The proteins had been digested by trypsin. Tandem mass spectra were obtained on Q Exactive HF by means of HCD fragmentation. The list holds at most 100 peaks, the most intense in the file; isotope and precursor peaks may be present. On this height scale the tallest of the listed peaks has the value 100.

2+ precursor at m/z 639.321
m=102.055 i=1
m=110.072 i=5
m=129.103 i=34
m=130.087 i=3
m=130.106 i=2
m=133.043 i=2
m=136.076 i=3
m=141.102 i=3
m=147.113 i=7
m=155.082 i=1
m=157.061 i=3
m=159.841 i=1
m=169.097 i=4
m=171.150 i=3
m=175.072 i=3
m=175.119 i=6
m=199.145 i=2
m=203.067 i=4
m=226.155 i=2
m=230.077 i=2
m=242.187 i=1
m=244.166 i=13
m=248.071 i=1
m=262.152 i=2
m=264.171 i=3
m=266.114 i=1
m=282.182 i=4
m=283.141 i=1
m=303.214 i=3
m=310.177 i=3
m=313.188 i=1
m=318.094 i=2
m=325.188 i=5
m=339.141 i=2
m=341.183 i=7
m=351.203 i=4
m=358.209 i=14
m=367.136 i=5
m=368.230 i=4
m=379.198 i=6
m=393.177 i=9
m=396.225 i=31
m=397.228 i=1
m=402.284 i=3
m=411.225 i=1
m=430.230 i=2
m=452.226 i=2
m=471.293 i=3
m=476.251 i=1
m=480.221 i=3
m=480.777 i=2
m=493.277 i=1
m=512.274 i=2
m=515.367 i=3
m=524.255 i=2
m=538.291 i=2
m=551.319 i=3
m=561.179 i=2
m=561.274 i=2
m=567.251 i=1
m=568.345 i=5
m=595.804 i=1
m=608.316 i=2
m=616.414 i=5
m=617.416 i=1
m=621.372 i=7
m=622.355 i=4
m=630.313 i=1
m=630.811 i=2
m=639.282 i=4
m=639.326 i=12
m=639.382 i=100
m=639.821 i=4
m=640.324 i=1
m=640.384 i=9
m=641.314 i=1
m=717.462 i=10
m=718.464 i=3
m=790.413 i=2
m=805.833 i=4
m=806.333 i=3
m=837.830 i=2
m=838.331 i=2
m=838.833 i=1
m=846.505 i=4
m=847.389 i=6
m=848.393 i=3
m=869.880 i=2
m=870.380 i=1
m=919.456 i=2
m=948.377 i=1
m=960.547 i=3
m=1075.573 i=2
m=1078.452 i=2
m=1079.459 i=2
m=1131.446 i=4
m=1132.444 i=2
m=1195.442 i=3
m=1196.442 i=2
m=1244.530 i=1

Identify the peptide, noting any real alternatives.
* SDDNETTLVKR: 99%

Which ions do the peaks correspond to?
y(1): 175.12
y(2): 303.21
y(3): 402.28
y(4): 515.37
y(5): 616.41
y(6): 717.46
y(7): 846.51
y(8): 960.55
y(8)^2: 480.78
y(9): 1075.57
y(9)^2: 538.29
y(10)^2: 595.80
b(2): 203.07
b(3): 318.09
b(5): 561.18
a(2): 175.07
prec-H2O^2: 630.31
prec-NH3^2: 630.81
prec^2: 639.33
Imm-E: 102.06
y(5) isotope: 617.42
prec^2 isotope: 639.82
prec^2 2nd isotope: 640.32
y(6) isotope: 718.46

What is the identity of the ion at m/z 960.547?
m/z 960.547 is due to y(8), that is, the last 8 residues (NETTLVKR), charge 1+.

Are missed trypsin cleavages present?
1 missed, following K10.

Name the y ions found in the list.
y1, y2, y3, y4, y5, y6, y7, y8, y9 and y10.